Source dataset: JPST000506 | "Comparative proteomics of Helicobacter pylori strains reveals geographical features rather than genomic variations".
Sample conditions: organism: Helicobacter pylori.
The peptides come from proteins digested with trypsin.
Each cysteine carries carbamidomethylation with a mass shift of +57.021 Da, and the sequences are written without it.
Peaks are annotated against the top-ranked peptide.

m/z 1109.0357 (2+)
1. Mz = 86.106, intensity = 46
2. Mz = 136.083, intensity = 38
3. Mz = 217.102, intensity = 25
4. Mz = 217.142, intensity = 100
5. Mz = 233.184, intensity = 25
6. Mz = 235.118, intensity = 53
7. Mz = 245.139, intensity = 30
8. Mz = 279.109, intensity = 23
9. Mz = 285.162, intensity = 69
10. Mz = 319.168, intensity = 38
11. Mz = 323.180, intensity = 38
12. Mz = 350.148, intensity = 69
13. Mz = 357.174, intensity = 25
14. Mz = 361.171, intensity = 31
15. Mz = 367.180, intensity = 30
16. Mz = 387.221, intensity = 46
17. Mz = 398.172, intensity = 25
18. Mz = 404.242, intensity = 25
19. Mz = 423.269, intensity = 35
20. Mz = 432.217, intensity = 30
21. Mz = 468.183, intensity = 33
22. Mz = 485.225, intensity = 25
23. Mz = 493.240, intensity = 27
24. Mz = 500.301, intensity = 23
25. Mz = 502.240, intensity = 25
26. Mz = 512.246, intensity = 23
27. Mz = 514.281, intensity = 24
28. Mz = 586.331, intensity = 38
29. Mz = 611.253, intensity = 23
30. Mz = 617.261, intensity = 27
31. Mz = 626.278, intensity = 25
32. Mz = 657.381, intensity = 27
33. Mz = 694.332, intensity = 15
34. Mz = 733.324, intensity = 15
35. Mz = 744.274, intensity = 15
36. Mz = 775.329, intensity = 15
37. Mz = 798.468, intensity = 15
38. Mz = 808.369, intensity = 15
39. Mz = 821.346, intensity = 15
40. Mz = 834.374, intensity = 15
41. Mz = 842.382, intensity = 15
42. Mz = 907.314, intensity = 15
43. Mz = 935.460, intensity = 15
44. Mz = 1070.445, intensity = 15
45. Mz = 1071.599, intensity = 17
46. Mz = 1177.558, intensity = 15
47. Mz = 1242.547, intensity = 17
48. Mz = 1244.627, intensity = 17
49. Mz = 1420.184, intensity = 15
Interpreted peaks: y3 +YLK (423.269); y4 +Y (586.331); y7 +YDA (935.460); y10 +SGY (1242.547); b5-NH3 (512.246)
What it could be:
  IMLGNFVLSSGYYDAYYLK (toss-up, 60%)
Observed mass: 2216.057 Da